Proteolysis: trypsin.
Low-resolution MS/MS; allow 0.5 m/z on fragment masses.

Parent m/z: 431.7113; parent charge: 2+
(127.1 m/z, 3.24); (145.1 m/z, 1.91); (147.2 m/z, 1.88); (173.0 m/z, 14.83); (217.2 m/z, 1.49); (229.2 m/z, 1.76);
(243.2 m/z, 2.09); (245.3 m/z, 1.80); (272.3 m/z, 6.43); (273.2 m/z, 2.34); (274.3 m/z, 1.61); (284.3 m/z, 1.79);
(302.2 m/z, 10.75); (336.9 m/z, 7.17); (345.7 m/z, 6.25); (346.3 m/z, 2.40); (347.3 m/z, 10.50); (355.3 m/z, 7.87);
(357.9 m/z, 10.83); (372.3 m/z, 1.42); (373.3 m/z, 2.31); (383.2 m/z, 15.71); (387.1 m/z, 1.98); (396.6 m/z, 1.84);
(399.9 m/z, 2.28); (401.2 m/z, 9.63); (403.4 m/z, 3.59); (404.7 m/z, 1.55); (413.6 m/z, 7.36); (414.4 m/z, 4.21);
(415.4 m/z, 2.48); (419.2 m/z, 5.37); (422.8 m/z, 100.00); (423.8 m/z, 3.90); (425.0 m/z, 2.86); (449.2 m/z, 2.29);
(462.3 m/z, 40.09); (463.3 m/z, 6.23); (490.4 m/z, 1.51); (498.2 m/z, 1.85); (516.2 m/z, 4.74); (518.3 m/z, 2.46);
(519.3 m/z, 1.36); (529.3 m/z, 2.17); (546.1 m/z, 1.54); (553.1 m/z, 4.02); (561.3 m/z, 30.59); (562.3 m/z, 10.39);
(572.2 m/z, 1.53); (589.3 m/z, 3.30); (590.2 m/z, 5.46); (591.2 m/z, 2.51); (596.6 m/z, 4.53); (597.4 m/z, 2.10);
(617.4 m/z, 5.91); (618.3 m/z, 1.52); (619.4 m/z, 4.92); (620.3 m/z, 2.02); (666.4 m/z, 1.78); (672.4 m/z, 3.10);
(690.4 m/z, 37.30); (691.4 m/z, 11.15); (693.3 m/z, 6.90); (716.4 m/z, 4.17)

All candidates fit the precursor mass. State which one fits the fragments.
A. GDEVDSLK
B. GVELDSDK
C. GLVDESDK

Answer: A
Match counts for b and y ions: 12 for A, 3 for B and 4 for C.

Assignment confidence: secure
Interpreted peaks:
* 173.0 = b2
* 243.2 = y2-NH3
* 302.2 = b3
* 345.7 = y6++
* 347.3 = y3
* 383.2 = b4-H2O
* 401.2 = b4
* 422.8 = precursor-H2O++
* 462.3 = y4
* 463.3 = y4 isotope
* 516.2 = b5
* 561.3 = y5
* 562.3 = y5 isotope
* 672.4 = y6-H2O
* 690.4 = y6
* 691.4 = y6 isotope
* 716.4 = b7